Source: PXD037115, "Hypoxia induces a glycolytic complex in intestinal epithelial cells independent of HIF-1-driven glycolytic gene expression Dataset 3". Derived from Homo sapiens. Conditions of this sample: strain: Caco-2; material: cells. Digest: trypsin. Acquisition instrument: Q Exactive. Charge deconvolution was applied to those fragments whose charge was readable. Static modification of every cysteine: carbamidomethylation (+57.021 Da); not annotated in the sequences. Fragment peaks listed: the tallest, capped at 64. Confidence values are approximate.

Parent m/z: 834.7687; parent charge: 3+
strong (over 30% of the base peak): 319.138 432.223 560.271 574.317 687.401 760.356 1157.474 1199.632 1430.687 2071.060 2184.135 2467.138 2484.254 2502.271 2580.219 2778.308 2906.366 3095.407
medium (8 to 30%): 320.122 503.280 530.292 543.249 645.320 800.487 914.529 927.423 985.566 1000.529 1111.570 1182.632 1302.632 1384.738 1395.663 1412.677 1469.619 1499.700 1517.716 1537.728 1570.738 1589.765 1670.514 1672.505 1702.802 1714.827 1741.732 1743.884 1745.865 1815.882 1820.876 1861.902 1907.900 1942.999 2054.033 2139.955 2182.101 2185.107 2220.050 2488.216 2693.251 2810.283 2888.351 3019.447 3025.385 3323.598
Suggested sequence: NGFIQSLKDDPSQSANLLAEAK[Formyl]K (0.90)
PTMs: formylation on K22
Formula: C108H176N30O38
Bond coverage: 12 of 22
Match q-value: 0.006
Protein match: Immunoglobulin G-binding protein A (spa, P38507)
Measured neutral mass: 2501.284 Da
Order taken from the database: N1-F3, S6-D10, P11-S12, E20-K23
Peak labels:
2502.271 parent
687.401 y6
2071.060 y19
319.138 b3
574.317 y5
2184.135 y20
432.223 b4
1430.687 b13
1517.716 b14
1384.738 y13
1302.632 b12
1942.999 y18
914.529 y8
1815.882 b17
1702.802 b16
503.280 y4
1570.738 b15-H2O
1412.677 b13-H2O
1499.700 b14-H2O
800.487 y7
2054.033 y19-NH3
543.249 b5-NH3
985.566 y9